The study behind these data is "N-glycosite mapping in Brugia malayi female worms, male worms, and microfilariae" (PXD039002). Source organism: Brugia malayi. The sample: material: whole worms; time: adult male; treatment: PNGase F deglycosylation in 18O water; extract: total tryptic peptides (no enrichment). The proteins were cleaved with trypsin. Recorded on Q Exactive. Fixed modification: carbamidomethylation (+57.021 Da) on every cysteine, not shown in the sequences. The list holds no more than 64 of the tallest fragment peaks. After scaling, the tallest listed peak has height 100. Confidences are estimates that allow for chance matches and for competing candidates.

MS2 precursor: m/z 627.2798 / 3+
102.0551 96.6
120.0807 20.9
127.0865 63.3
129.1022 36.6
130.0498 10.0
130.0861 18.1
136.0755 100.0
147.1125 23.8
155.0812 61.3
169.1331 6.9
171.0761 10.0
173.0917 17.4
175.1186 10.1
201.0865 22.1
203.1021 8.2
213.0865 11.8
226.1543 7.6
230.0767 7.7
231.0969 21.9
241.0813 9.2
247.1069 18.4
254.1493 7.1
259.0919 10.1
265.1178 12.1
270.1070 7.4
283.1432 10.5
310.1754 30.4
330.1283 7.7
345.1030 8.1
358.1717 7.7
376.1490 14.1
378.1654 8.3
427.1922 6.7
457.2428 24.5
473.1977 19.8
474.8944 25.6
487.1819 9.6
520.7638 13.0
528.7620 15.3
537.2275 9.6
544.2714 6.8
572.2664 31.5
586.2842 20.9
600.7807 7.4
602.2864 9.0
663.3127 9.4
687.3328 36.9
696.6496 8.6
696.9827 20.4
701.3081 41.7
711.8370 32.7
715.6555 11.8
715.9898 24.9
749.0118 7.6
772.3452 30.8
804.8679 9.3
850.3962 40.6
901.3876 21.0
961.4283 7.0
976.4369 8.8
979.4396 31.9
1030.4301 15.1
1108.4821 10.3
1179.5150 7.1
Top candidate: KNDDVEAEEYTEFYK
Posterior probability: 0.99
Formula: C83H118N18O32
Backbone bonds with an ion: 12 of 14
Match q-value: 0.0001
From protein: BMA-ENPL-1, isoform b (bma-enpl-1, A0A1P6C609)
Protein positions: 351-365
Species: Brugia malayi
Neutral mass: 1878.818 Da
Order not shown by the fragments: K1-D3
Labelled peaks:
102.0551 96.6 [imm E]
120.0807 20.9 [imm F]
127.0865 63.3 [?]
129.1022 36.6 [y1-H2O]
130.0498 10.0 [?]
130.0861 18.1 [y1-NH3]
136.0755 100.0 [imm Y]
147.1125 23.8 [y1]
155.0812 61.3 [?]
169.1331 6.9 [?]
171.0761 10.0 [b3-NH3++]
173.0917 17.4 [internal-EA-CO]
175.1186 10.1 [?]
201.0865 22.1 [internal-EA]
203.1021 8.2 [internal-TE-CO]
213.0865 11.8 [internal-TE-H2O]
226.1543 7.6 [?]
230.0767 7.7 [internal-ND]
231.0969 21.9 [internal-TE]
241.0813 9.2 [internal-EE-H2O]
247.1069 18.4 [internal-YT-H2O]
254.1493 7.1 [?]
259.0919 10.1 [internal-EE]
265.1178 12.1 [internal-YT]
270.1070 7.4 [?]
283.1432 10.5 [?]
310.1754 30.4 [y2]
330.1283 7.7 [internal-DDV]
345.1030 8.1 [internal-NDD]
358.1717 7.7 [b3]
376.1490 14.1 [?]
378.1654 8.3 [b7-NH3++]
427.1922 6.7 [?]
457.2428 24.5 [y3]
473.1977 19.8 [b4]
474.8944 25.6 [?]
487.1819 9.6 [?]
520.7638 13.0 [?]
528.7620 15.3 [?]
537.2275 9.6 [?]
544.2714 6.8 [a5]
572.2664 31.5 [b5]
586.2842 20.9 [y4]
600.7807 7.4 [?]
602.2864 9.0 [?]
663.3127 9.4 [?]
687.3328 36.9 [y5]
696.6496 8.6 [?]
696.9827 20.4 [?]
701.3081 41.7 [b6]
711.8370 32.7 [?]
715.6555 11.8 [?]
715.9898 24.9 [?]
749.0118 7.6 [?]
772.3452 30.8 [b7]
804.8679 9.3 [?]
850.3962 40.6 [y6]
901.3876 21.0 [b8]
961.4283 7.0 [y7-H2O]
976.4369 8.8 [?]
979.4396 31.9 [y7]
1030.4301 15.1 [b9]
1108.4821 10.3 [y8]
1179.5150 7.1 [y9]